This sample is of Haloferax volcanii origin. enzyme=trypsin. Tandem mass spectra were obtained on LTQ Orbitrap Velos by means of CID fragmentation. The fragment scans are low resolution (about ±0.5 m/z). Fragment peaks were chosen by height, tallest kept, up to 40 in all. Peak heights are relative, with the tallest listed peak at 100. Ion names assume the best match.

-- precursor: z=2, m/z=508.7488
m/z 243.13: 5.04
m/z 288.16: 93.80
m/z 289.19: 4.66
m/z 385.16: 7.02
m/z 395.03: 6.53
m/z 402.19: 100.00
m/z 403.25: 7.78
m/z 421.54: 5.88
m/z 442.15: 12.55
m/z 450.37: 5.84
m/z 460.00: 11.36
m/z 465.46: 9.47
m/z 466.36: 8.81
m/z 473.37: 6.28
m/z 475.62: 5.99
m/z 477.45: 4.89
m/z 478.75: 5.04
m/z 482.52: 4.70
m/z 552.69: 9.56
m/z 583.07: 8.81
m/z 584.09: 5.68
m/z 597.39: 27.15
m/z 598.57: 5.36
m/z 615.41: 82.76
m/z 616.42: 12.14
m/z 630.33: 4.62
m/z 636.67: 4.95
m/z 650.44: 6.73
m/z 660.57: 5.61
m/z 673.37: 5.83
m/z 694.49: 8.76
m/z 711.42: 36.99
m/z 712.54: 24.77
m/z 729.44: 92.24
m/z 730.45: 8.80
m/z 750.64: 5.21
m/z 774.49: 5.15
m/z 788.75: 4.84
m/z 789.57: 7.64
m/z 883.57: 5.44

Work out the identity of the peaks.
| m/z | ion |
|---|---|
| 288.16 | y3 |
| 402.19 | y4 |
| 673.37 | y7 |
| 774.49 | y8 |
| 243.13 | b2 |
| 615.41 | b6 |
| 729.44 | b7 |
| 883.57 | b9 |
| 385.16 | y4-17 |
| 597.39 | b6-18 |
| 711.42 | b7-18 |
| 403.25 | y4 M+1 |
| 598.57 | b6-18 M+1 |
| 730.45 | b7 M+1 |

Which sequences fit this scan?
IETGTLNPGD
Estimated probability: 99%

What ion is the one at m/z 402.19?
That peak, m/z 402.19, is y4: the last 4 residues (NPGD), charge 1+.